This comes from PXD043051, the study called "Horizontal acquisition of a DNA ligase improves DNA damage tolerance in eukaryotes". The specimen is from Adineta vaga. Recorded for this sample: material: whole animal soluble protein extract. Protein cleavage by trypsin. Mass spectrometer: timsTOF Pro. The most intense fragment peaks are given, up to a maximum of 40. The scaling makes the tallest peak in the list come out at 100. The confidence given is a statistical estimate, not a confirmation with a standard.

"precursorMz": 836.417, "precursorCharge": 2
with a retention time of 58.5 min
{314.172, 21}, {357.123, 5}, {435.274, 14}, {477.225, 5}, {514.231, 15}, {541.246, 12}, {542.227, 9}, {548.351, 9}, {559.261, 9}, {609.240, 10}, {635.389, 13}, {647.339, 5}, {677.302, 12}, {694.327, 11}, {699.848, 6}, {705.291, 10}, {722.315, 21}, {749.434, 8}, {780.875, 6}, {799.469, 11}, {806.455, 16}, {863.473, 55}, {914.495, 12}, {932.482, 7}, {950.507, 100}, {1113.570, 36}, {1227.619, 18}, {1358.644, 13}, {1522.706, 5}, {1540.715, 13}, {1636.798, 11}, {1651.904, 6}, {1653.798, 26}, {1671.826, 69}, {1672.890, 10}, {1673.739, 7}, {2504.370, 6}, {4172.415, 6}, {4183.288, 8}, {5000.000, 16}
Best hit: IAEMNYSGGNSIFIR, confident, 99%
Calculated mass: 1670.8086 Da; Intensity explained: 70%; Backbone bonds with an ion: 10 of 14; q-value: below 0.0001; Measured neutral mass: 1670.819 Da
Peak annotations:
  314.172 b3
  435.274 y3
  541.246 b5-H2O
  542.227 b5-NH3
  548.351 y4
  559.261 b5
  635.389 y5
  694.327 a6
  705.291 b6-NH3
  722.315 b6
  749.434 y6
  806.455 y7
  863.473 y8
  950.507 y9
  1113.570 y10
  1227.619 y11
  1358.644 y12
  1540.715 y14-H2O
  1671.826 precursor